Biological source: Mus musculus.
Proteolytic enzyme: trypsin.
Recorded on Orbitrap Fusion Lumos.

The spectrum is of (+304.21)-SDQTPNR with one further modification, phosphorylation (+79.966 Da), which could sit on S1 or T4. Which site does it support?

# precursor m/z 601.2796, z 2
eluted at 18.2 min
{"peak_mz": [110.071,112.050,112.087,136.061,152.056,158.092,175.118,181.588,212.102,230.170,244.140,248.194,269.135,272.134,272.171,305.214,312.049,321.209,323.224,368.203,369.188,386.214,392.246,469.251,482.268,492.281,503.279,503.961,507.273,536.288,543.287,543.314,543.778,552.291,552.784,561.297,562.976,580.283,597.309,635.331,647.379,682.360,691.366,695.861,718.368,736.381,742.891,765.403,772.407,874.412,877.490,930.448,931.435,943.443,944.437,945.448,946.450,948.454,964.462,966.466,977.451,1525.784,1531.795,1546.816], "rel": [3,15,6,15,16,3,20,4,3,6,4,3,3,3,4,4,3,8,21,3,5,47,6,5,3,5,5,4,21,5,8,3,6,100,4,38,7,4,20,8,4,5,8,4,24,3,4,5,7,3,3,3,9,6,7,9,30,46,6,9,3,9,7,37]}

Modification at T4 explains b1+ at 392.246, b2+ at 507.273 and b3+ at 635.331; modification at S1 does not. The site is T4, that is, (+304.21)-SDQT(+79.97)PNR.

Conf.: 0.98
Peaks accounted for:
552.291,precursor-H3PO4++
386.214,y3+
718.368,b4-H3PO4+
507.273,b2+
175.118,y1+
597.309,y5-H3PO4+
635.331,b3+
392.246,b1+
112.087,imm. R-NH3
369.188,y3-NH3+
469.251,y4-H3PO4+
305.214,cleaved tag
272.134,y2-NH3+
368.203,y3-H2O+
158.092,y1-NH3+